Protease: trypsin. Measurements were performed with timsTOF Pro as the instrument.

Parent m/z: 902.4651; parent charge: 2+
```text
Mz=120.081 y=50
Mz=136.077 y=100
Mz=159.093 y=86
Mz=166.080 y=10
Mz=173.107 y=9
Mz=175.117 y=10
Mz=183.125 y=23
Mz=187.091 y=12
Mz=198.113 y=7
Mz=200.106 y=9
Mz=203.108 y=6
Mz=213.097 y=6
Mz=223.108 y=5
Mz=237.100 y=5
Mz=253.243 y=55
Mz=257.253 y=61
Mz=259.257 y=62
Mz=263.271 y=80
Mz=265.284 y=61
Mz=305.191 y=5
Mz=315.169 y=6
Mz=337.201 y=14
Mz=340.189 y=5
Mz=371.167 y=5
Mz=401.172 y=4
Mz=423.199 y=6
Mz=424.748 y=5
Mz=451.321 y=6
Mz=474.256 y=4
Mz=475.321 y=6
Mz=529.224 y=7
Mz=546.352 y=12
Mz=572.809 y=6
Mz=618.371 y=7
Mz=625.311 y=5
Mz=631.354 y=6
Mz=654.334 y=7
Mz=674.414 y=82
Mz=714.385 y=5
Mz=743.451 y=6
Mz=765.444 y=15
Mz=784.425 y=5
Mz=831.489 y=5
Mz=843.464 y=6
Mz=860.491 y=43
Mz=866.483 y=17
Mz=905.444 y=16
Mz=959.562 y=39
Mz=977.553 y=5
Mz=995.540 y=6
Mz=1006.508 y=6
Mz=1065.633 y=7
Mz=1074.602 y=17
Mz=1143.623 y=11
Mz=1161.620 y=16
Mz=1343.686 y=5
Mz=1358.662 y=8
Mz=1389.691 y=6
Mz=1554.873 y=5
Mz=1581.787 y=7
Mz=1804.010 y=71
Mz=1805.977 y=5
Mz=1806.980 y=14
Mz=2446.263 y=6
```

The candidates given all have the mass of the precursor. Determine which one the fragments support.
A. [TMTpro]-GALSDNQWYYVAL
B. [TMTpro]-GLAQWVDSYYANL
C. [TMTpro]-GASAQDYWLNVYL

B fits best. Per candidate, the matched b and y ions number 1 for A, 7 for B and 0 for C.

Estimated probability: 99%
Ions assigned:
* 475.32 = b2
* 546.35 = b3
* 674.41 = b4
* 860.49 = b5
* 959.56 = b6
* 1074.60 = b7
* 1161.62 = b8
* 843.46 = b5-NH3
* 1143.62 = b8-H2O
* 136.08 = Y immonium
* 159.09 = W immonium